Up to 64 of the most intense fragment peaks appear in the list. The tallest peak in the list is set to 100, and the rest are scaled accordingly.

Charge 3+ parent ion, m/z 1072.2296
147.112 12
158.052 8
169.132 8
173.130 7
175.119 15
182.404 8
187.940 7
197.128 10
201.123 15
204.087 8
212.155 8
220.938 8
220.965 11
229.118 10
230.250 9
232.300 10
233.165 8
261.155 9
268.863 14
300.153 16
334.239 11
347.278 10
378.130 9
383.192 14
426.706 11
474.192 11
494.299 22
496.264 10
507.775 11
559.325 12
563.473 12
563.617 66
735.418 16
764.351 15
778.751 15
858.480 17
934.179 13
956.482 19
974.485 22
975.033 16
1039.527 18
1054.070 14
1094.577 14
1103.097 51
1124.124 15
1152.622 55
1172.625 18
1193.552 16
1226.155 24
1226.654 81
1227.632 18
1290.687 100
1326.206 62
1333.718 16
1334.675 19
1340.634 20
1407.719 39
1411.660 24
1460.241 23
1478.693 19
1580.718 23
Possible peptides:
#1 ADLTYAEFVQQYAFVRPVILQGLTDNSR	90%
PTMs: none
Calculated monoisotopic mass: 3213.6459 Da
Precursor mass error: +6.6 ppm
Cleavages seen: 9 of 27
Source protein: JmjC domain-containing protein 8 (JMJD8, Q96S16)
Position in protein: 49-76
Marked peaks:
147.112 12 unassigned
158.052 8 unassigned
169.132 8 unassigned
173.130 7 unassigned
175.119 15 y1
182.404 8 unassigned
187.940 7 unassigned
197.128 10 unassigned
201.123 15 unassigned
204.087 8 unassigned
212.155 8 unassigned
220.938 8 unassigned
220.965 11 unassigned
229.118 10 unassigned
230.250 9 unassigned
232.300 10 unassigned
233.165 8 unassigned
261.155 9 unassigned
268.863 14 unassigned
300.153 16 b3
334.239 11 unassigned
347.278 10 unassigned
378.130 9 unassigned
383.192 14 b4-H2O
426.706 11 unassigned
474.192 11 y4-NH3
494.299 22 unassigned
496.264 10 unassigned
507.775 11 unassigned
559.325 12 unassigned
563.473 12 unassigned
563.617 66 unassigned
735.418 16 unassigned
764.351 15 b7
778.751 15 unassigned
858.480 17 unassigned
934.179 13 unassigned
956.482 19 unassigned
974.485 22 unassigned
975.033 16 y17++
1039.527 18 unassigned
1054.070 14 unassigned
1094.577 14 y19-NH3++
1103.097 51 y19++
1124.124 15 unassigned
1152.622 55 y20++
1172.625 18 unassigned
1193.552 16 unassigned
1226.155 24 y21++
1226.654 81 unassigned
1227.632 18 unassigned
1290.687 100 y22++
1326.206 62 y23++
1333.718 16 unassigned
1334.675 19 unassigned
1340.634 20 unassigned
1407.719 39 y24++
1411.660 24 b12-H2O
1460.241 23 unassigned
1478.693 19 unassigned
1580.718 23 unassigned

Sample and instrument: Sampled organism(s): Homo sapiens. Conditions of this sample: strain: NB4; material: cells; medium: RPMI-1640; method: label-free nanoLC-MS/MS, Q Exactive, Top10 HCD. Enzyme used for proteolysis: trypsin. Dissociation method: HCD.